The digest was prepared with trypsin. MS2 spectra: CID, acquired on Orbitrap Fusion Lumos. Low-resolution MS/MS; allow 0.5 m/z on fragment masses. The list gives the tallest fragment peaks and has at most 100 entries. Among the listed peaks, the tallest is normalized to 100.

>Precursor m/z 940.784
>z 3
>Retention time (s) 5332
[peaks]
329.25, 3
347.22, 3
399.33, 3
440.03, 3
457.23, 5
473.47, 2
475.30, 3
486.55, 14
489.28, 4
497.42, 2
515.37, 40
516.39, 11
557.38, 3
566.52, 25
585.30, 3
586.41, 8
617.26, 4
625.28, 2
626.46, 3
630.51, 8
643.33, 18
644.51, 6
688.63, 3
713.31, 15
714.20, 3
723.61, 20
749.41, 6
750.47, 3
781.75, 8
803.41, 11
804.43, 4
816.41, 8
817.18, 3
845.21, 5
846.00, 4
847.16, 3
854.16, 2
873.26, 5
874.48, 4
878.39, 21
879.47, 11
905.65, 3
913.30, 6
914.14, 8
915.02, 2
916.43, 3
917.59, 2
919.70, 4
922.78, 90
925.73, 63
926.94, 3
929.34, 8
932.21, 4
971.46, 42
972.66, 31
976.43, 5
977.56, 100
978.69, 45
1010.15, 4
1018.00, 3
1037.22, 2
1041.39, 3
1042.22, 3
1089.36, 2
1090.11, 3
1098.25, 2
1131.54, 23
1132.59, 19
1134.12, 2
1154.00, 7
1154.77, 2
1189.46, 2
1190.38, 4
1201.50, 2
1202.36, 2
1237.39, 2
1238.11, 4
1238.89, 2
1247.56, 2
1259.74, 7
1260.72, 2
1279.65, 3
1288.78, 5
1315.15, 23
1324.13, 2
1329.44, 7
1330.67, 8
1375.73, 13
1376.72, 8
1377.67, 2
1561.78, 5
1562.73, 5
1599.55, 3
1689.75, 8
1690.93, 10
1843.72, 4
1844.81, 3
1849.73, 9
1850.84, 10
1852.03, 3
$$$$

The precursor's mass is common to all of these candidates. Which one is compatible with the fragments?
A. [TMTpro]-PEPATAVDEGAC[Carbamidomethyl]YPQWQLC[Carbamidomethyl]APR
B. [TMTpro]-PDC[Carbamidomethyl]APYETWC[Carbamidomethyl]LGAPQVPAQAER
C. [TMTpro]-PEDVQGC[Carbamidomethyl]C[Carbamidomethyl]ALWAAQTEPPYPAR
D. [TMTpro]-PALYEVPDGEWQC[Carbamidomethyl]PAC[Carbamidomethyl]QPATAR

Which one? D, [TMTpro]-PALYEVPDGEWQC[Carbamidomethyl]PAC[Carbamidomethyl]QPATAR.

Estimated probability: 0.99
Labelled peaks: 329.25 y3-H2O, 347.22 y3, 486.55 y9 2+, 515.37 y5, 516.39 y5 M+1, 566.52 y10 2+, 586.41 b3, 630.51 y11 2+, 643.33 y6, 644.51 y6 M+1, 723.61 y12 2+, 749.41 b4, 750.47 b4 M+1, 781.75 b11 2+, 803.41 y7, 804.43 y7 M+1, 816.41 y14 2+, 878.39 b5, 879.47 b5 M+1, 916.43 b13-H2O 2+, 922.78 y16 2+, 925.73 b13 2+, 971.46 y9, 977.56 b6, 978.69 b6 M+1, 1131.54 y10, 1132.59 y10 M+1, 1375.73 b10, 1376.72 b10 M+1, 1561.78 b11, 1562.73 b11 M+1, 1689.75 b12, 1690.93 b12 M+1, 1843.72 y16, 1844.81 y16 M+1